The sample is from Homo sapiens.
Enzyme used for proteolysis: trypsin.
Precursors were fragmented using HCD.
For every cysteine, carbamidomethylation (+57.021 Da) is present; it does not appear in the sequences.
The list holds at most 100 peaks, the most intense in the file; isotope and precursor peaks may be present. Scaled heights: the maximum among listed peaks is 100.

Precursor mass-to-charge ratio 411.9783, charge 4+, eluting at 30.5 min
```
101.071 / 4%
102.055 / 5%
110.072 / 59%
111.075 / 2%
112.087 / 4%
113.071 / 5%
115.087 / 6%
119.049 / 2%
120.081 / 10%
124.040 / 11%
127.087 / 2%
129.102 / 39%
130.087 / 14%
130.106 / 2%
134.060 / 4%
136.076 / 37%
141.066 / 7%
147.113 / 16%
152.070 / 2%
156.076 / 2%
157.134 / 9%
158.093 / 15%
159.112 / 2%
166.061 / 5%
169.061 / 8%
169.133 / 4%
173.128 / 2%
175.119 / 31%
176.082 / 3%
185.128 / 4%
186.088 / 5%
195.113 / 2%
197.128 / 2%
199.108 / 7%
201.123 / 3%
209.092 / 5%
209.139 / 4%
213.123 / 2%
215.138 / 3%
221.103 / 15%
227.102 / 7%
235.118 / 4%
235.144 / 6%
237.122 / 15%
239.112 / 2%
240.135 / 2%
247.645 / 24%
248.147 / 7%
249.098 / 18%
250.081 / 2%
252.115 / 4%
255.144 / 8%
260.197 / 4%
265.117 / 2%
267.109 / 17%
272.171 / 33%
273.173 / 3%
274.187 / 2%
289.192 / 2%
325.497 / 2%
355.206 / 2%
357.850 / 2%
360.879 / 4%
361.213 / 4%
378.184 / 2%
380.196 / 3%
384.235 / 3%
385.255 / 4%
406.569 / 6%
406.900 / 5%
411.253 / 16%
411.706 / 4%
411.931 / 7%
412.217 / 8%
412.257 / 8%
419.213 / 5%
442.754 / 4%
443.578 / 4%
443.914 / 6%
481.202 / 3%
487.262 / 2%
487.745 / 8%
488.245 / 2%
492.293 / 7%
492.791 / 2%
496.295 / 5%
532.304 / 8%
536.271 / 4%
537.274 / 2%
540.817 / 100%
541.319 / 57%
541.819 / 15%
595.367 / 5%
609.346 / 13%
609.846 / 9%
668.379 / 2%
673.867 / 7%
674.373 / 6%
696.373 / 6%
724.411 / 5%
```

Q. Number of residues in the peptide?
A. 14 residues long.

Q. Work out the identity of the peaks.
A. 175.119 y1 +R; 272.171 y2 +P; 385.255 y3 +I; 442.754 y7²⁺; 492.293 y8²⁺ +V; 540.817 y9²⁺ +P; 360.879 y9³⁺; 609.346 y10²⁺ +H; 406.569 y10³⁺; 673.867 y11²⁺ +E; 186.088 b2 +NA; 255.144 y2-NH3; 532.304 y9-NH3²⁺; 169.061 b2-NH3; 158.093 a2; 157.134 int(AI-CO); 169.133 int(PV-CO); 185.128 int(AI); 197.128 int(PV); 235.118 int(HP); 239.112 int(EH-CO); 249.098 int(EH-H2O); 267.109 int(EH); 380.196 int(IEH); 696.373 int(PVRTNQ); 101.071 Imm-Q; 102.055 Imm-E; 110.072 Imm-H; 112.087 Imm-R-NH3; 111.075 Imm-H M+1; 273.173 y2 M+1; 361.213 y9³⁺ M+1; 406.900 y10³⁺ M+1; 492.791 y8²⁺ M+1; 541.319 y9²⁺ M+1; 541.819 y9²⁺ M+2; 609.846 y10²⁺ M+1; 674.373 y11²⁺ M+1

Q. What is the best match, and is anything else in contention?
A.
* NAIEHPVRTNQIPR - 99%

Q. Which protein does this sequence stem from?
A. Transmembrane 9 superfamily member 2 (TM9SF2, Q99805), residues 496 to 509.

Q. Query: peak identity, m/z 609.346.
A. Ion y10²⁺ is the peak at m/z 609.346: the last 10 residues (HPVRTNQIPR), charge 2+.